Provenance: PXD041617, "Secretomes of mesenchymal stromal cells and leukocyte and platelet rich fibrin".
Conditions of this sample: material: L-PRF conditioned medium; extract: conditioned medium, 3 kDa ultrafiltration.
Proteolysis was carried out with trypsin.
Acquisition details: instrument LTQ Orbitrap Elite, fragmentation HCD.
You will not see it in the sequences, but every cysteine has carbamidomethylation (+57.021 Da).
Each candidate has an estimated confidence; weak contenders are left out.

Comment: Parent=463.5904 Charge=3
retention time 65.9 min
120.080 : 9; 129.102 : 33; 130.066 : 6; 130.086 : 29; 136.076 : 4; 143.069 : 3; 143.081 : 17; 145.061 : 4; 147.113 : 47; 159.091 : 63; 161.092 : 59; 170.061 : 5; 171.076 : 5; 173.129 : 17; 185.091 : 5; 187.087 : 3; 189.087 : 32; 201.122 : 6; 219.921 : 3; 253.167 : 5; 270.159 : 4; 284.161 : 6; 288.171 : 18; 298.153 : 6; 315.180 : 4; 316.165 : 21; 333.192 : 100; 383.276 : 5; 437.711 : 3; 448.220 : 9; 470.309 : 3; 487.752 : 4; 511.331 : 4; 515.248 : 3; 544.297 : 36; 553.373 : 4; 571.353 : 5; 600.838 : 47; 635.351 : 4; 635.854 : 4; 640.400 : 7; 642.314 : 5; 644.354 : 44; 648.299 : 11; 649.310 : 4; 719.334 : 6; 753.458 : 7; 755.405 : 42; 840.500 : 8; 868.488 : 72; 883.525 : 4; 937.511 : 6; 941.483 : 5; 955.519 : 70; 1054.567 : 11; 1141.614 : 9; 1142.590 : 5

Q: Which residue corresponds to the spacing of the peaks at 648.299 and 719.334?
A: Between the peaks lies a gap of 71.035, matching alanine (A), for which the residue mass is 71.037.

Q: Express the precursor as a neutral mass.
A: The value is 1387.749 Da, the product of (m/z − 1.00728) and 3.

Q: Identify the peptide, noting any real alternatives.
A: TSILRVAAEDWK (0.99)

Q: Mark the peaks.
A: y1-H2O at 129.102, y1-NH3 at 130.086, AA internal at 143.081, y1 at 147.113, immonium W at 159.091, a2 at 161.092, b2-H2O at 171.076, SI-CO internal at 173.129, b2 at 189.087, SI internal at 201.122, b3-H2O at 284.161, y2-H2O at 315.180, y2-NH3 at 316.165, y2 at 333.192, ILR internal at 383.276, y3 at 448.220, SILR internal at 470.309, y8++ at 487.752, y9++ at 544.297, b5 at 571.353, y10++ at 600.838, y11-H2O++ at 635.351, y11-H2O++ 13C at 635.854, y11++ at 644.354, y5 at 648.299, y6 at 719.334

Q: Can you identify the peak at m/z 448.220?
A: m/z: 448.220 | Ion: y3 | Description: the last 3 residues (DWK), charge 1+

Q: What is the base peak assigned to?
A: The m/z 333.192 peak is y2, meaning the last 2 residues (WK), charge 1+.

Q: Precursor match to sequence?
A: Taking 463.5893 as the calculated m/z, the error equals +2.4 ppm.

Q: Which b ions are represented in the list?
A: b2 and b5.